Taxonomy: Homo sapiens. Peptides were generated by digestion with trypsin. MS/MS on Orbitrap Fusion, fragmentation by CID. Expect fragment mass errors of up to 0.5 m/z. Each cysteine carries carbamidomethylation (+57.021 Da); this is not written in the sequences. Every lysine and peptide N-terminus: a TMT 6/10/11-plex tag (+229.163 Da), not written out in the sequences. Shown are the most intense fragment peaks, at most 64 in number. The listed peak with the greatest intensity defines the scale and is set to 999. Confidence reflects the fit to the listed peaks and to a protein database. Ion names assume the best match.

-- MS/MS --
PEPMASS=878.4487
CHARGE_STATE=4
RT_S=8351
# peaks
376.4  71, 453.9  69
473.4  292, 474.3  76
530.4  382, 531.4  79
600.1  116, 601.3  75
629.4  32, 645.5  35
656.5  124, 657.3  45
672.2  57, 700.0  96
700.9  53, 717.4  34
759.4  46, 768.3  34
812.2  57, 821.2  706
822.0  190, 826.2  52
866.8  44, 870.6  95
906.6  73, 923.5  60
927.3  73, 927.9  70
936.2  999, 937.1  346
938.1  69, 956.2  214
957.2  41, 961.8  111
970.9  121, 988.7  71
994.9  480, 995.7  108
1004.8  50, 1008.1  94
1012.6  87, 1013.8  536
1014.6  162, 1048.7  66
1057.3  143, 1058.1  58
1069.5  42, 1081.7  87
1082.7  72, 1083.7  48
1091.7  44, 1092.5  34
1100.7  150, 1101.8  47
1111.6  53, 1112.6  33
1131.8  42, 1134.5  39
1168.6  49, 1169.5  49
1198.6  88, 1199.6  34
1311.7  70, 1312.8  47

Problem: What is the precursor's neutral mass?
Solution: Neutral mass = 4 × (m/z − 1.00728) = 3509.766 Da.

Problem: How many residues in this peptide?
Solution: Residue count: 28.

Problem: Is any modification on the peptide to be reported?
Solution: No modification to report.

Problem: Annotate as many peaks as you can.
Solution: {"b15^2": 936.2, "y13^2": 821.2, "y17^2": 1013.8, "y3": 530.4, "y2": 473.4, "y16^2": 956.2, "y19^2": 1100.7, "y18^2": 1057.3, "b9^2": 656.5, "b8^2": 600.1, "b10^2": 700.0, "y14^2": 870.6, "b8": 1198.6, "y3 iso1": 531.4, "y2 iso1": 474.3, "b6": 906.6, "y1": 376.4, "b9": 1311.7, "b9 iso1": 1312.8, "b5": 759.4, "b7": 1069.5, "b4": 645.5, "b8 iso1": 1199.6, "y4": 629.4}

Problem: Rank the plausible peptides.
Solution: STNINFYEISSDGNVPSIVHSFEDVGPK
Estimated probability: 0.99

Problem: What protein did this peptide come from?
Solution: Integrin alpha-2 (ITGA2, P17301), residues 943 to 970.

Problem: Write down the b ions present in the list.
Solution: b4, b5, b6, b7, b8, b9, b10 and b15.

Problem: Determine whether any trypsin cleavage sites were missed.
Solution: No missed cleavages.